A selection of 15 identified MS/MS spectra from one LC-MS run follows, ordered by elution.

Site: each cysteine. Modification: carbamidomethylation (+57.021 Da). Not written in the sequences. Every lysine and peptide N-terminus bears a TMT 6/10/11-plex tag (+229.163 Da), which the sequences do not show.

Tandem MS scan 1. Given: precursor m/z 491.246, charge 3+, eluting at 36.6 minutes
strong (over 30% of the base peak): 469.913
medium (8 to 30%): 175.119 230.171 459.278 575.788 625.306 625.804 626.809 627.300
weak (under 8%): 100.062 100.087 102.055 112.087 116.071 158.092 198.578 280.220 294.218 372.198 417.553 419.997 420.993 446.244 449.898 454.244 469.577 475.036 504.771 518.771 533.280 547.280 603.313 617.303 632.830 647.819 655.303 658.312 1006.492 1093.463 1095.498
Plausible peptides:
1. KCCEGGM(ox)R (90%)
Peak assignments: 469.91 -> parent-CH4SO^3, 175.12 -> y1, 230.17 -> intact tag, 575.79 -> b6^2, 112.09 -> imm R-NH3, 158.09 -> y1-NH3, 372.20 -> y4-CH4SO, 518.77 -> b4^2, 454.24 -> b3^2, 547.28 -> b5^2, 102.06 -> imm E, 294.22 -> b1^2

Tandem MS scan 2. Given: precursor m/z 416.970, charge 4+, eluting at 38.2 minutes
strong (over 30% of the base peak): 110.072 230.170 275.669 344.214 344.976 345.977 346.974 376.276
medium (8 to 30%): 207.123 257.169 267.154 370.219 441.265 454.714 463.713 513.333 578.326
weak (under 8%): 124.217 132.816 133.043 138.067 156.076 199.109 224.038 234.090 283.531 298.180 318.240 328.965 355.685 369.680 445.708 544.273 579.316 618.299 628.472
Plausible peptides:
1. NPHCTSPEHK (99%)
Peak assignments: 110.07 -> imm H, 376.28 -> y1, 344.21 -> b1, 230.17 -> intact tag, 257.17 -> y2^2, 513.33 -> y2, 578.33 -> b3, 441.27 -> b2, 454.71 -> b6-H2O^2, 463.71 -> b6^2, 370.22 -> y4^2, 133.04 -> imm C(cam), 544.27 -> y7^2, 369.68 -> b4^2

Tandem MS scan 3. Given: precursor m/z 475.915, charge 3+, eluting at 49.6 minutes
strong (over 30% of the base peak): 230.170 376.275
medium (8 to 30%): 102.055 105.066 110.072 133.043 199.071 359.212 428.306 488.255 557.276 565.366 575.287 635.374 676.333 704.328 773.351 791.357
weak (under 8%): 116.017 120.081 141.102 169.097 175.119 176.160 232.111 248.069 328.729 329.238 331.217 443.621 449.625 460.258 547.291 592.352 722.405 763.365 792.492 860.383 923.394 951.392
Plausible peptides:
1. EESESCVK (99%)
Peak assignments: 376.28 -> y1, 230.17 -> intact tag, 704.33 -> b4, 133.04 -> imm C(cam), 488.26 -> b2, 575.29 -> b3, 102.06 -> imm E, 557.28 -> b3-H2O, 773.35 -> b5-H2O, 676.33 -> a4, 635.37 -> y3, 359.21 -> b1, 791.36 -> b5, 547.29 -> a3, 722.41 -> y4, 331.22 -> a1, 763.37 -> a5, 248.07 -> internal-SC, 923.39 -> a6, 460.26 -> a2, 951.39 -> b6

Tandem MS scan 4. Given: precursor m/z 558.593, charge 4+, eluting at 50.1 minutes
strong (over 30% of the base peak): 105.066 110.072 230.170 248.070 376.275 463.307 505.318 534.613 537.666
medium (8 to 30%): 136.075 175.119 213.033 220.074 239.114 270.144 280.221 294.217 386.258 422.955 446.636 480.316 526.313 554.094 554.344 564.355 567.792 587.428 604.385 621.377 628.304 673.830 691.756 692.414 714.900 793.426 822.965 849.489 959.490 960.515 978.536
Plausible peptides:
1. KPKPQATGDGTSK (99%)
Peak assignments: 230.17 -> intact tag, 376.28 -> y1, 463.31 -> y2, 537.67 -> b9^3, 621.38 -> y4, 554.34 -> parent-H2O^4 13C, 554.09 -> parent-H2O^4, 422.96 -> b5^3, 480.32 -> b7^3, 294.22 -> b1^2, 793.43 -> y6, 446.64 -> b6^3, 564.36 -> y3, 822.97 -> y12^2, 587.43 -> b1

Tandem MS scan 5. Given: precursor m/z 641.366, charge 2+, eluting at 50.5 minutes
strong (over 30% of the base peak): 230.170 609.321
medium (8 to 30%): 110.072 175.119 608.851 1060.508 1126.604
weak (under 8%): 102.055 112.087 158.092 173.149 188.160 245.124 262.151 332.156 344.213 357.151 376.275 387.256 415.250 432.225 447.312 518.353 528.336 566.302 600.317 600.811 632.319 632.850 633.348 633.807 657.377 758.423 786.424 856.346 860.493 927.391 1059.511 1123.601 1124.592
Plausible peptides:
1. AGGYQEAK (90%)
Peak assignments: 230.17 -> intact tag, 415.25 -> b3, 376.28 -> y1, 447.31 -> y2, 633.35 -> parent-NH3^2 13C, 632.85 -> parent-NH3^2, 102.06 -> imm E, 387.26 -> a3

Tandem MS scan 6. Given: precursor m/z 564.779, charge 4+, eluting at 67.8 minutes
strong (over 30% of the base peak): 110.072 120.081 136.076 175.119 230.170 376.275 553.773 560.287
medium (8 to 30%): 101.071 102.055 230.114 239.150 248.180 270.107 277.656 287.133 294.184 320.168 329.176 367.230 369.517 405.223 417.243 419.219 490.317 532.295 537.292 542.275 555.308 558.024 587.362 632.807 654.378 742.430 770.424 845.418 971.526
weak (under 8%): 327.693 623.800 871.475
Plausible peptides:
1. RPCGHPGDASFGSFHLER (90%)
Peak assignments: 230.17 -> intact tag, 110.07 -> imm H, 120.08 -> imm F, 175.12 -> y1, 553.77 -> b8^2, 419.22 -> b5^2, 369.52 -> b8^3, 417.24 -> y3, 270.11 -> internal-PGD, 845.42 -> y7, 277.66 -> y4^2, 102.06 -> imm E, 632.81 -> b10^2, 287.13 -> y2-NH3, 623.80 -> b10-H2O^2

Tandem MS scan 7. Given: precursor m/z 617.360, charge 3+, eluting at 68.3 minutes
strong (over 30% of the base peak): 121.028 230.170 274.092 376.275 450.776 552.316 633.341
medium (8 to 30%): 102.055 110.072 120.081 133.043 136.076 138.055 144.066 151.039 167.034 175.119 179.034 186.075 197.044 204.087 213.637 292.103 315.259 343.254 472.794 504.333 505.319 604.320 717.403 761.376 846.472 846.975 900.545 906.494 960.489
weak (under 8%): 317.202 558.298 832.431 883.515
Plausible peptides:
1. EKLDCELQK (90%)
Peak assignments: 230.17 -> intact tag, 376.28 -> y1, 472.79 -> b4^2, 504.33 -> y2, 133.04 -> imm C(cam), 906.49 -> y5, 102.06 -> imm E

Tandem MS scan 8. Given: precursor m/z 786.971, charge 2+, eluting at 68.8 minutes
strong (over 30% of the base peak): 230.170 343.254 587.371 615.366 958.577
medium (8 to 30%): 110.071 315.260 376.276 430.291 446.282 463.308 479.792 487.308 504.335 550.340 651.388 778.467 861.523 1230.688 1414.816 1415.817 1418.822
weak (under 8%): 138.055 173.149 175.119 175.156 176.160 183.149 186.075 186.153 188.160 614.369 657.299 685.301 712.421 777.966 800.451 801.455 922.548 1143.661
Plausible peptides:
1. LSGQPPITSSK (99%)
Peak assignments: 230.17 -> intact tag, 958.58 -> y7, 615.37 -> b4, 587.37 -> a4, 343.25 -> b1, 479.79 -> y7^2, 651.39 -> y4, 861.52 -> y6, 487.31 -> b3, 315.26 -> a1, 376.28 -> y1, 430.29 -> b2, 446.28 -> y2-NH3, 550.34 -> y3, 1230.69 -> y10, 463.31 -> y2, 777.97 -> parent-H2O^2, 712.42 -> b5, 922.55 -> b7, 1143.66 -> y9

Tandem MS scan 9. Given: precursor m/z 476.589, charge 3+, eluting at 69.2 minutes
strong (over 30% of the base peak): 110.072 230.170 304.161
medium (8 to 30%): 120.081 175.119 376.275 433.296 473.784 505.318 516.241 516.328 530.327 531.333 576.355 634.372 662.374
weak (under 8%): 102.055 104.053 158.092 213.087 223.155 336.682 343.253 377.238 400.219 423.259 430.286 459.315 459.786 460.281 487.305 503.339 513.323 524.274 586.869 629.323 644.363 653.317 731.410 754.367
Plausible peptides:
1. ISTMHLPDER (99%)
Peak assignments: 110.07 -> imm H, 304.16 -> y2, 230.17 -> intact tag, 662.37 -> b4, 531.33 -> b3, 175.12 -> y1, 516.24 -> y4, 629.32 -> y5, 102.06 -> imm E, 430.29 -> b2, 104.05 -> imm M, 213.09 -> internal-PD, 343.25 -> b1, 400.22 -> b5^2, 513.32 -> b3-H2O, 644.36 -> b4-H2O, 158.09 -> y1-NH3, 503.34 -> a3

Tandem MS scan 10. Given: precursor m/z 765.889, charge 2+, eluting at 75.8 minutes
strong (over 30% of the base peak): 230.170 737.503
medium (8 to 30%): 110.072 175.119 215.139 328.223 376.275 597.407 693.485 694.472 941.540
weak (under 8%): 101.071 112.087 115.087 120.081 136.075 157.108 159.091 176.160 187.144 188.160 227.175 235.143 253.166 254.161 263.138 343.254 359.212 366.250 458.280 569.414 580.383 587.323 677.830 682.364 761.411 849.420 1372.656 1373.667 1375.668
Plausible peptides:
1. ELDFDLEHQR (90%)
Peak assignments: 230.17 -> intact tag, 110.07 -> imm H, 175.12 -> y1, 849.42 -> b5, 120.08 -> imm F, 682.36 -> y5, 112.09 -> imm R-NH3, 359.21 -> b1, 587.32 -> b3, 101.07 -> imm Q, 157.11 -> y1-H2O

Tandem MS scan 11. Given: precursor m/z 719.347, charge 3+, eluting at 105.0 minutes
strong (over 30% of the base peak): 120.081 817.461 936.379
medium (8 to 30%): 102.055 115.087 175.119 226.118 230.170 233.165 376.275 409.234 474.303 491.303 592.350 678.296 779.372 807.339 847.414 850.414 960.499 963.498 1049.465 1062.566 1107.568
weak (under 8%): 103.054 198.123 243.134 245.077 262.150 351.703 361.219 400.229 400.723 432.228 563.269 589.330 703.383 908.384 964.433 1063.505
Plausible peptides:
1. SDMDEELFLEEDIVSR (99%)
Peak assignments: 120.08 -> imm F, 936.38 -> b6, 847.41 -> y7, 1049.47 -> b7, 678.30 -> b4, 230.17 -> intact tag, 807.34 -> b5, 102.06 -> imm E, 960.50 -> y8, 474.30 -> y4, 175.12 -> y1, 1107.57 -> y9, 262.15 -> y2, 589.33 -> y5, 908.38 -> a6, 432.23 -> b2, 361.22 -> y3, 243.13 -> internal-EL, 245.08 -> internal-DE, 563.27 -> b3

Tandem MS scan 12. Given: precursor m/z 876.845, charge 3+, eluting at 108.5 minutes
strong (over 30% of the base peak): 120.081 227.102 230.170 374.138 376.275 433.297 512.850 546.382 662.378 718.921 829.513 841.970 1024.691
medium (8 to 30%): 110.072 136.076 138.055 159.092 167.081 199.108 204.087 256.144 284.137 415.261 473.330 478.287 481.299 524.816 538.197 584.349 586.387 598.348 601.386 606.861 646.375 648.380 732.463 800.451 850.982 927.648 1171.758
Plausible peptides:
1. KTLCSFQIYTVPWLGK (99%)
Peak assignments: 662.38 -> b7^2, 829.51 -> y5, 230.17 -> intact tag, 433.30 -> y2, 718.92 -> b8^2, 841.97 -> b10-H2O^2, 376.28 -> y1, 546.38 -> y3, 120.08 -> imm F, 136.08 -> imm Y, 598.35 -> b6^2, 524.82 -> b5^2, 284.14 -> internal-PW, 800.45 -> b9^2, 732.46 -> y4, 415.26 -> y5^2, 256.14 -> internal-PW-CO, 159.09 -> imm W, 850.98 -> b10^2, 481.30 -> b4^2

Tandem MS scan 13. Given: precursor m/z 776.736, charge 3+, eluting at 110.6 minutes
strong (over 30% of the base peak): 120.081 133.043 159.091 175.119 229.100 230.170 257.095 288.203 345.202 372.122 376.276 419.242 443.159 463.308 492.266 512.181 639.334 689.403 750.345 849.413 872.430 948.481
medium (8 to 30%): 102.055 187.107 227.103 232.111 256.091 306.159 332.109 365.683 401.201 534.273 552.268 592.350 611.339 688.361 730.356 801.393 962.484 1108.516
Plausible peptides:
1. DQQEAALLDVVNDGVEDLR (90%)
Peak assignments: 175.12 -> y1, 230.17 -> intact tag, 872.43 -> b6, 288.20 -> y2, 801.39 -> b5, 102.06 -> imm E, 730.36 -> b4, 688.36 -> y6

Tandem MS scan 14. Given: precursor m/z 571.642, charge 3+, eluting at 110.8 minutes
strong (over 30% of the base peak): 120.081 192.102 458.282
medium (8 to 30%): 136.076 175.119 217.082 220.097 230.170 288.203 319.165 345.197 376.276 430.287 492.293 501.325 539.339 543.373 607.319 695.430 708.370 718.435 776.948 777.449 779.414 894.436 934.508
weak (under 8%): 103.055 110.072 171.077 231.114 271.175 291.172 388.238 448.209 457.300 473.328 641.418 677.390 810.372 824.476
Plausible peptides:
1. DLLFTDATDGFLR (99%)
Peak assignments: 120.08 -> imm F, 458.28 -> b2, 230.17 -> intact tag, 492.29 -> y4, 345.20 -> b1, 175.12 -> y1, 430.29 -> a2, 607.32 -> y5, 708.37 -> y6, 718.44 -> b4, 543.37 -> a3, 894.44 -> y8, 288.20 -> y2, 217.08 -> internal-TD, 934.51 -> b6, 271.18 -> y2-NH3

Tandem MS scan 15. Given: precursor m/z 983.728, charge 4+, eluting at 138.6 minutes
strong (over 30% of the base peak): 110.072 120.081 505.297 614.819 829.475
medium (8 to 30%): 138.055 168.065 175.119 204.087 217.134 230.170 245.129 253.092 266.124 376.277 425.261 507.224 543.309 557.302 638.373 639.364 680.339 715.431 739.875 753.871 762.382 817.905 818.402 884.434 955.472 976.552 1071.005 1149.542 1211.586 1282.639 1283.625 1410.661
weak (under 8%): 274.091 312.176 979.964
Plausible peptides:
1. FQPLNFHDMFQPFFDMIHQAQQAMDVNLHR (99%)
Peak assignments: 110.07 -> imm H, 614.82 -> b8^2, 120.08 -> imm F, 505.30 -> b2, 829.48 -> b5, 680.34 -> b9^2, 175.12 -> y1, 818.40 -> b11^2 13C, 817.91 -> b11^2, 753.87 -> b10^2, 230.17 -> intact tag, 976.55 -> b6, 1282.64 -> y11, 638.37 -> y5, 253.09 -> internal-HD, 715.43 -> b4, 425.26 -> y3, 1149.54 -> y19^2, 955.47 -> y8, 217.13 -> internal-PF-CO, 266.12 -> internal-HQ, 1211.59 -> y10, 245.13 -> internal-PF, 507.22 -> internal-PFFD, 884.43 -> y7, 1071.01 -> b15^2, 557.30 -> b7^2, 312.18 -> y2

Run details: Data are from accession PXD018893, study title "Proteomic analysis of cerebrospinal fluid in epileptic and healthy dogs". Organism of origin: Canis lupus familiaris. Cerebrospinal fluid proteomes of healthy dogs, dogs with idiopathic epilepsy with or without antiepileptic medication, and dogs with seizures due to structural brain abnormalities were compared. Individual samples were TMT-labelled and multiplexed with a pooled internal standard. The sample: material: cerebrospinal fluid. For digestion, trypsin was used. For these measurements the instrument was Q Exactive Plus.